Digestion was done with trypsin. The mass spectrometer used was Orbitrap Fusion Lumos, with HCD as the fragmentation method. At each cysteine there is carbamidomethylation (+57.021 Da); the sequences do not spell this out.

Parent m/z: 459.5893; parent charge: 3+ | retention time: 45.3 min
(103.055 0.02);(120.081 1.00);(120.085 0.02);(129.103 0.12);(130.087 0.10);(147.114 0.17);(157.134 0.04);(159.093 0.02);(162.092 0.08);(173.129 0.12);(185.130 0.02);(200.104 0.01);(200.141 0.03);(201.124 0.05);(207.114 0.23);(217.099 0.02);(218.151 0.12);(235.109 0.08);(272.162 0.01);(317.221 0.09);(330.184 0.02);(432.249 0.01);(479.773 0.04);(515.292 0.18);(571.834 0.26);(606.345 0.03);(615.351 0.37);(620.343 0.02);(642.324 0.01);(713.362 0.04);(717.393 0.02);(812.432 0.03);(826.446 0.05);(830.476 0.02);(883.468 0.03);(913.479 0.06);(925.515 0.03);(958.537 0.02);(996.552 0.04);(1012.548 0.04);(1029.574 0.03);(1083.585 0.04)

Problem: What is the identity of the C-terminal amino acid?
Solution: Lysine (K)

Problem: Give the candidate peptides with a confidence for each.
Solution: FSLAQIREDVAK - 0.99

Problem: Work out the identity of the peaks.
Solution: imm F 120.081 | y1-H2O 129.103 | y1-NH3 130.087 | y1 147.114 | int LA-CO 157.134 | int LA 185.130 | int AQ 200.104 | y2-H2O 200.141 | y2-NH3 201.124 | a2 207.114 | b2-H2O 217.099 | y2 218.151 | b2 235.109 | int SLA 272.162 | y3 317.221 | b3-H2O 330.184 | y4 432.249 | y8^2+ 479.773 | y9^2+ 515.292 | y10^2+ 571.834 | y11-H2O^2+ 606.345 | y11^2+ 615.351 | y6 717.393 | y7 830.476 | y8 958.537 | y9-NH3 1012.548 | y9 1029.574

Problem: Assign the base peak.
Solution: m/z 120.081 is imm F: the immonium ion of phenylalanine.

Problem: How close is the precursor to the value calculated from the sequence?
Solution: That is an error of +0.1 ppm, since the calculated m/z is 459.5893.

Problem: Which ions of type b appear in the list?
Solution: b2.

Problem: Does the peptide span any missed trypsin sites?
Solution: n = 1; after R7.